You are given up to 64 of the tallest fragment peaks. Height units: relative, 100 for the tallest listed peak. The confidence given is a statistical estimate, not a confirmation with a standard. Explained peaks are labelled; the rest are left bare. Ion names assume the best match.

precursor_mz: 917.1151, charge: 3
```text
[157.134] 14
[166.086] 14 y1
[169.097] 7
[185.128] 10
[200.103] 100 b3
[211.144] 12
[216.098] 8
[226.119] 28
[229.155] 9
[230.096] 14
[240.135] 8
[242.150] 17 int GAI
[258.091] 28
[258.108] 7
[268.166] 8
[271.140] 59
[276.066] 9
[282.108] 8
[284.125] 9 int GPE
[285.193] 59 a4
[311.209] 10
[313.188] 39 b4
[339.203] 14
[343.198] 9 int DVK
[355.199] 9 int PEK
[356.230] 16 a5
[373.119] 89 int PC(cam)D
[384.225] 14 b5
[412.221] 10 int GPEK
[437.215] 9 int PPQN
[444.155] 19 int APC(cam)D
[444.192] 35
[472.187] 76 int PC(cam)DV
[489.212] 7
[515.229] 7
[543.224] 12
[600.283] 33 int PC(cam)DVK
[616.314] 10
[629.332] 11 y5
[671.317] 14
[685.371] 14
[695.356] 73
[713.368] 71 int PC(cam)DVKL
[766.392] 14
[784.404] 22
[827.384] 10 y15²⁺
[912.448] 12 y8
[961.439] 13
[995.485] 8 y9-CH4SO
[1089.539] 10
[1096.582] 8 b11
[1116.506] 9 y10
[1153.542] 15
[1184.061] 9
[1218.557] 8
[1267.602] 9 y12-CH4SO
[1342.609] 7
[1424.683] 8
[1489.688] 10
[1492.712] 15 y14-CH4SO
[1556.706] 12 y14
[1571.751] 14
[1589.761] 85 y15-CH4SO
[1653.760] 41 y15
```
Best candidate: AGAIAPC(cam)DVKLPPQNTGM(ox)GPEKTSFF, fairly high, 90%
Modifications: carbamidomethylation on C7 and oxidation on M18
Monoisotopic mass: 2748.3251 Da
Matched intensity: 59%
Bond coverage: 9 of 25
Protein match: Large ribosomal subunit protein uL10 (rplp-0, Q93572)
Protein positions: 113-138
Species: Caenorhabditis elegans
Specificity: one end was not made by the enzyme
Residues whose order the peaks leave open: A1-A3, P6-L11, P13-T16, G17-M18, G19-E21, K22-F25

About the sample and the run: Species sampled: Caenorhabditis elegans. Recorded for this sample: strain: syp-4::ha(ie29); gfp::cosa-1(meIs8); genotype: HA-tagged SYP-4, GFP-tagged COSA-1; material: meiotic nuclei from germline; time: young adult (48 hours after L1); medium: peptone-enriched nematode growth medium with E. coli OP50; treatment: bait: anti-HA antibody (SYP-4::HA); extract: anti-HA immunoprecipitation, in-gel digestion. Protein digestion was performed with chymotrypsin.